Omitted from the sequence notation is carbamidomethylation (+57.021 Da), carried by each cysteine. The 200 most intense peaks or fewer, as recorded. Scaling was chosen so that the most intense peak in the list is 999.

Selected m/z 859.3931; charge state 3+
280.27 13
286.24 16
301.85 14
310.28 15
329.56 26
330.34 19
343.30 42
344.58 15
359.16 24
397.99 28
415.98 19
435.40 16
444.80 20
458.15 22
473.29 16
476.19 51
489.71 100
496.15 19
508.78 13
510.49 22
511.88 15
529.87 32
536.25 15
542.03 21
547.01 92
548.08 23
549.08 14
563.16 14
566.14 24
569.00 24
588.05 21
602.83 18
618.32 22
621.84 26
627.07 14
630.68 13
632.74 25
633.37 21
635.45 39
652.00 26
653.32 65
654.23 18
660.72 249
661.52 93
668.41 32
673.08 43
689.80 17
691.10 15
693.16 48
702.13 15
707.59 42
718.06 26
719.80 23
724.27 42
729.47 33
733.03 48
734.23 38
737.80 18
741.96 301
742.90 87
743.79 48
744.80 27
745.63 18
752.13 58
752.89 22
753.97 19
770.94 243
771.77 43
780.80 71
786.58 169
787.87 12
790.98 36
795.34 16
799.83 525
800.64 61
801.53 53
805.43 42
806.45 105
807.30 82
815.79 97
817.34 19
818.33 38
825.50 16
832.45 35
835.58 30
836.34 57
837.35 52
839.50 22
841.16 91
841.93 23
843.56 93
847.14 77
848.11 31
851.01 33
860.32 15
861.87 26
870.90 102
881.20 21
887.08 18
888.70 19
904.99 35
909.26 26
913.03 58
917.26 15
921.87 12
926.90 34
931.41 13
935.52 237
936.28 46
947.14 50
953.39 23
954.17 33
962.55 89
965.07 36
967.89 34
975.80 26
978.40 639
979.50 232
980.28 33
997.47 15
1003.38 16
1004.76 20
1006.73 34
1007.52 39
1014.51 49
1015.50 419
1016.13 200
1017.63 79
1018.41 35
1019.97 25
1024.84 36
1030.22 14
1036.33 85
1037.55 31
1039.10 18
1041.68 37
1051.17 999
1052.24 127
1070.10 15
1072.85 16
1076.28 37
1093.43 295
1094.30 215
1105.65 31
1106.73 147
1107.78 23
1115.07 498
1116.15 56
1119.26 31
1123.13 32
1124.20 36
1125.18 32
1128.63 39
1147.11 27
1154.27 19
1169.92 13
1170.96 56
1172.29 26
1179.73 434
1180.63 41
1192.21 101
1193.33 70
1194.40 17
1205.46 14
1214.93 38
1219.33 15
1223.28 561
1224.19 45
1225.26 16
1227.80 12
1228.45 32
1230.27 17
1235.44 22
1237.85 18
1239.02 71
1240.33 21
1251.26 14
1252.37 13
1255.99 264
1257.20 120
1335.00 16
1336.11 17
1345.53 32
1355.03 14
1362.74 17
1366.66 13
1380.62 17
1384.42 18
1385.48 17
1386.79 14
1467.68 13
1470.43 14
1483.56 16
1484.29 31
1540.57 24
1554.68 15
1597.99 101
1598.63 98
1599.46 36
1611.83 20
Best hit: MSEQACEEAGYKVDPEVSMIFR - 99%
Modifications: only the fixed ones
Precursor error: +7.0 ppm
Intensity explained: 52%
Measured neutral mass: 2575.157 Da
Order taken from the database: G10-Y11, K12-D14, P15-V17, M19-R22
Annotated peaks:
| m/z | ion |
|---|---|
| 1051.17 | y18 2+ |
| 978.40 | y8 |
| 1223.28 | y21 2+ |
| 799.83 | b14 2+ |
| 1115.07 | y19 2+ |
| 1179.73 | y20 2+ |
| 1015.50 | y17 2+ |
| 741.96 | b13 2+ or y12 2+ |
| 1093.43 | y9 or b10 |
| 660.72 | y11 2+ |
| 770.94 | y13 2+ |
| 935.52 | y16 2+ |
| 979.50 | y8 iso1 |
| 786.58 | y20 3+ |
| 806.45 | y14 2+ |
| 870.90 | y15 2+ |
| 1598.63 | b14 |
| 815.79 | y21 3+ |
| 547.01 | b5 |
| 962.55 | b17 2+ |
| 1036.33 | b9 |
| 653.32 | y5 |
| 836.34 | b7 |
| 476.19 | b4 |
| 1599.46 | b14 iso1 |
| 1540.57 | y13 |
| 566.14 | y4 |
| 548.08 | b5 iso1 |
| 654.23 | y5 iso1 |

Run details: Sample source (organism): Trichococcus patagoniensis. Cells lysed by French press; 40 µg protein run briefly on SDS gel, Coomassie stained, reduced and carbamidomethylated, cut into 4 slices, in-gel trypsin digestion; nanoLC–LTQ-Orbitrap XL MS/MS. Experimental condition: strain: DSM 18806T; material: cells; treatment: growth at 30 °C; extract: French press lysate, in-gel tryptic digest; fraction: gel slice a. Cleavage enzyme: trypsin. Note that fragmentation was by CID. Fragments were measured at unit resolution, so match them within 0.5 m/z.